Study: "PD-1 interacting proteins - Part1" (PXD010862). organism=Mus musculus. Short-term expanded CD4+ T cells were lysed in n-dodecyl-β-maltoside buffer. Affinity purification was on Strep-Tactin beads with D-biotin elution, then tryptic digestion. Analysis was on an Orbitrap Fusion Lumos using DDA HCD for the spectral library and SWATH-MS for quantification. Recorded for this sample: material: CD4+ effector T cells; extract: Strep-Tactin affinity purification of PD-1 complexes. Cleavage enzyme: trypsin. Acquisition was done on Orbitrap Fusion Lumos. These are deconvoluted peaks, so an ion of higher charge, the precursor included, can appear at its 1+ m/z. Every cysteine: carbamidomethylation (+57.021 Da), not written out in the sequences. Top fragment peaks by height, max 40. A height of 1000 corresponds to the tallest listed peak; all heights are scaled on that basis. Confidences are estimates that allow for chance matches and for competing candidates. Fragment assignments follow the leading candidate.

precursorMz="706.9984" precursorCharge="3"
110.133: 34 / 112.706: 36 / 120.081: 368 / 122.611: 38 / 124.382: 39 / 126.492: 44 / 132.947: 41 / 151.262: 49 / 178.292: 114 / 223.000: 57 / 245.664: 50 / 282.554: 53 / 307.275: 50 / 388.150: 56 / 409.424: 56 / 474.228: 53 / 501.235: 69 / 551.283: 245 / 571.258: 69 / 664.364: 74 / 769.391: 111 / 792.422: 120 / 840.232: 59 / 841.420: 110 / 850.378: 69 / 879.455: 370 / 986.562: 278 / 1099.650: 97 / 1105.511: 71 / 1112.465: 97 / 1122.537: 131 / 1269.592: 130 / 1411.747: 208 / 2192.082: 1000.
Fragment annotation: 120.081 [imm F], 501.235 [b5], 551.283 [y4], 664.364 [y5], 792.422 [y6], 850.378 [b8], 879.455 [y7], 1105.511 [y9-NH3], 1112.465 [b10], 1122.537 [y9], 1269.592 [y10]
Putative IDs:
* ATS[Formyl]NVFAMFDQSQIQEFK - very low, 20%
* AT[Formyl]SNVFAMFDQSQIQEFK - very low, 15%
* anything else - moderate, 65%
Precursor neutral mass: 2117.973 Da